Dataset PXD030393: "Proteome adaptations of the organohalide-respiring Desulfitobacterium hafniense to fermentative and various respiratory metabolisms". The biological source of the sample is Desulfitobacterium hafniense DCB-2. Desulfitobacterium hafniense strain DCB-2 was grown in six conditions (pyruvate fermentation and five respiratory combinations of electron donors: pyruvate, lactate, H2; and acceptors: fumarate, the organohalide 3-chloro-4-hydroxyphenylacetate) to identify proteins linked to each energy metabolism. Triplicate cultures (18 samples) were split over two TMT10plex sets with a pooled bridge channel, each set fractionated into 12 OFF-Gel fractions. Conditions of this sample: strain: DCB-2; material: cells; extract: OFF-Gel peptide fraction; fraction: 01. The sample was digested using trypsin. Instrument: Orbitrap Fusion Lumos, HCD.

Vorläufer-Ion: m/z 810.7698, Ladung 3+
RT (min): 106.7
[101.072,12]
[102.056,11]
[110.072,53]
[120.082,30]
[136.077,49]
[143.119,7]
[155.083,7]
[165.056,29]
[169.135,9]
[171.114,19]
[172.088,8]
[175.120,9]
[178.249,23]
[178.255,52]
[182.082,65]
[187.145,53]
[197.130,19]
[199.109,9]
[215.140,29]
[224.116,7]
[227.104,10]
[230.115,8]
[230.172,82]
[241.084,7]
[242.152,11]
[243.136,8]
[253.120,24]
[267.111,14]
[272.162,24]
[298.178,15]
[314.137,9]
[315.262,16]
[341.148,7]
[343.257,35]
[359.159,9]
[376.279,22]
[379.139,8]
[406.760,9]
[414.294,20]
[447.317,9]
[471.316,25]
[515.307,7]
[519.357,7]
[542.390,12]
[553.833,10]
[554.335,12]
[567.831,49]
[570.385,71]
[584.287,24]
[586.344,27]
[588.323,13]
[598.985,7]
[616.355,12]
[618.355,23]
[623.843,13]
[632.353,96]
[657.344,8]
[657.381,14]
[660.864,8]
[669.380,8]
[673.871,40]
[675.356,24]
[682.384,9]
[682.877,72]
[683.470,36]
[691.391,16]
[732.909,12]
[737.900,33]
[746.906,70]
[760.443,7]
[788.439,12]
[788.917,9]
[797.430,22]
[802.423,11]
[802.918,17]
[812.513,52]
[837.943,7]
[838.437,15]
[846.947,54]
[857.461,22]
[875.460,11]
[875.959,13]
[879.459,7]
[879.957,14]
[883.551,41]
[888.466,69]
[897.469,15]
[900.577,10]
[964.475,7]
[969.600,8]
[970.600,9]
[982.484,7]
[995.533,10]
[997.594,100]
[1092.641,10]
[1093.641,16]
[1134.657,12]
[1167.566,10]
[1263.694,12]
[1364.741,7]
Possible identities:
  [TMT6plex]-IAGVLEANHETQEATLTLGAY, 0.99
Mods: a TMT 6/10/11-plex tag on the N-terminus; Chemical formula: C104[13C]4H173N26[15N]O36; Theoretical neutral mass: 2429.2641 Da; Share of listed intensity explained: 69%; From protein: ResB family protein (Dhaf_3358, B8G2M6); Position in protein: 391-411; Termini: one end was not made by the enzyme; Residues whose order the peaks leave open: E13-A14, L16-G19
Annotation: immonium Q = 101.072, immonium E = 102.056, immonium H = 110.072, immonium Y = 136.077, int(LG-CO) = 143.119, int(LG) = 171.114, y1 = 182.082, int(TL-CO) = 187.145, int(TL-H2O) = 197.130, int(TL) = 215.140, int(TQ) = 230.115, intact tag = 230.172, int(LGA) = 242.152, int(LE) = 243.136, y2 = 253.120, int(HE) = 267.111, int(TLG) = 272.162, a1 = 315.262, int(ETQ-H2O) = 341.148, b1 = 343.257, int(ETQ) = 359.159, b2 = 414.294, b3 = 471.316, a4 = 542.390, b9²⁺ = 567.831, b4 = 570.385, b10-NH3²⁺ = 623.843, b10²⁺ = 632.353, b11-H2O²⁺ = 673.871, b11²⁺ = 682.877, b5 = 683.470, b12-H2O²⁺ = 737.900, b12²⁺ = 746.906, b13-H2O²⁺ = 802.423, b13-NH3²⁺ = 802.918, b6 = 812.513, b14-H2O²⁺ = 837.943, b14-NH3²⁺ = 838.437, b14²⁺ = 846.947, b7 = 883.551, b15-H2O²⁺ = 888.466, b15²⁺ = 897.469, a8 = 969.600, a8 iso1 = 970.600, b17-H2O²⁺ = 995.533, b8 = 997.594, b9 = 1134.657, b10 = 1263.694, b11 = 1364.741